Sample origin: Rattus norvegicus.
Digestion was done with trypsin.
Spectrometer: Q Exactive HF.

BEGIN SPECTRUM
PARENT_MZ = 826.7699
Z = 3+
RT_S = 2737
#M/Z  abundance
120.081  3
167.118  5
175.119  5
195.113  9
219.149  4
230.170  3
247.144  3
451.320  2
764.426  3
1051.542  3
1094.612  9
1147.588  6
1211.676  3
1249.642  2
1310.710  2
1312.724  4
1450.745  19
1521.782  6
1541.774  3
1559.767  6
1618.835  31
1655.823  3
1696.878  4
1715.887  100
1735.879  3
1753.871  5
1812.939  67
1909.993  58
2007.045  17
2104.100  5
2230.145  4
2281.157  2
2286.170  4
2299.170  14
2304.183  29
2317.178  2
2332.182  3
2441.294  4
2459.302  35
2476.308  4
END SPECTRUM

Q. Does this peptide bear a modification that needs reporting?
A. The answer is yes: a TMTpro tag on K19.

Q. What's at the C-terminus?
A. The residue is arginine (R).

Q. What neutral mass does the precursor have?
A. 2477.288 Da, which is the difference m/z − 1.00728 multiplied by 3.

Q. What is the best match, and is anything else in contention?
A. VFQPPPPPPAPSGDAATEK[+304.2071]DR
Certainty: 99%
Close rivals: none in contention

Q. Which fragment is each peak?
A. 1715.89 = y_14, 1812.94 = y_15, 1909.99 = y_16, 1618.84 = y_13, 2304.18 = b_20, 1450.75 = y_11, 2007.05 = y_17, 1094.61 = y_7, 195.11 = int. PP, 1521.78 = y_12, 167.12 = int. PP-CO, 2104.10 = y_18, 175.12 = y_1, 2286.17 = b_20-H2O, 219.15 = a_2, 120.08 = F immonium, 247.14 = b_2, 1249.64 = y_9-NH3

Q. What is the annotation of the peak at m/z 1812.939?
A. The annotation at m/z 1812.939 is y_15, which stands for the last 15 residues (PPPAPSGDAATEKDR), charge 1+.

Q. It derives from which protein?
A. Neurabin-2 (Ppp1r9b, O35274), residues 250 to 270 (shared; other genes: 1).